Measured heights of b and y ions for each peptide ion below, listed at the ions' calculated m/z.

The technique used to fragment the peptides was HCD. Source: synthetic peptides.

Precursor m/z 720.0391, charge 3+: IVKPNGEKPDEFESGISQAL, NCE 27
132.10[100] [y1]
203.14[89] [y2]
213.16[18] [b2]
331.20[12] [y3]
341.25[25] [b3]
418.23[13] [y4]
539.80[9] [b10++]
604.32[39] [b11++]
677.85[24] [b12++]
742.38[22] [b13++]
785.89[16] [b14++]
814.40[64] [b15++]
866.51[18] [b8]
870.94[24] [b16++]
914.46[22] [b17++]

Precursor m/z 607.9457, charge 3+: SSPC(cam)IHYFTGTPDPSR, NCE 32
175.07[23] [b2]
175.12[10] [y1]
180.11[1] [y3++]
286.15[29] [y5++]
359.20[100] [y3]
474.23[8] [y4]
545.24[1] [b5]
571.28[46] [y5]
639.30[4] [y11++]
695.84[3] [y12++]
729.35[14] [y7]
775.86[4] [y13++]
824.38[27] [y14++]
830.40[13] [y8]
845.36[2] [b7]
977.47[12] [y9]
992.43[2] [b8]
1140.53[8] [y10]
1277.59[6] [y11]

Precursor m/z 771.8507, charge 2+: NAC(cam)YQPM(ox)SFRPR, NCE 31
175.12[31] [y1]
272.17[77] [y2]
346.12[100] [b3]
509.18[30] [b4]
637.24[16] [b5]
906.46[43] [y7]
1034.52[22] [y8]